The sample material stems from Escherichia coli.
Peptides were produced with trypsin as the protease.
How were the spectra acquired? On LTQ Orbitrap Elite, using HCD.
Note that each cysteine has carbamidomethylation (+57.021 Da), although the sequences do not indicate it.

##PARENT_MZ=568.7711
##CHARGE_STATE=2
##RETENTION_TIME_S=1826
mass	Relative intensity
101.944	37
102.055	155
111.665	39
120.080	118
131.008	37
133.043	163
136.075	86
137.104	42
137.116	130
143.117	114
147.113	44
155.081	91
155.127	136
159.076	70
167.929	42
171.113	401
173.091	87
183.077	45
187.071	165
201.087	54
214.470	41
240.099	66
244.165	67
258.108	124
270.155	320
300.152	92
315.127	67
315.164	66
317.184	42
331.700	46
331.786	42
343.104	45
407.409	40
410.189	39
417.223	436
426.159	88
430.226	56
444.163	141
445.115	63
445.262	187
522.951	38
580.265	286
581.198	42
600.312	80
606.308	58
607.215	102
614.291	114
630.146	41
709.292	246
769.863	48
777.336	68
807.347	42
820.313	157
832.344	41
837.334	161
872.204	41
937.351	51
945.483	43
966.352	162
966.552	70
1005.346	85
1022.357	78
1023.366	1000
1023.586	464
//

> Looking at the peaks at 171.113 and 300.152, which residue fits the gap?
The observed gap, 129.039, agrees with the residue mass of glutamate (E), 129.043.

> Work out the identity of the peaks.
417.223: y3 | 171.113: b2 | 270.155: y2 | 102.055: E immonium | 155.127: y1 | 137.116: y1-H2O | 120.080: F immonium | 143.117: a2 | 300.152: b3 | 426.159: int. YFD | 136.075: Y immonium | 315.127: int. GEQ

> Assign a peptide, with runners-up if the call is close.
IGEQEYFDK(+8) - confident, 99%

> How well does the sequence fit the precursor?
m/z calculated: 568.7711. Resulting error: 0.0 ppm.

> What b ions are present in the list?
b2 and b3.

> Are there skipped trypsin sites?
None were missed.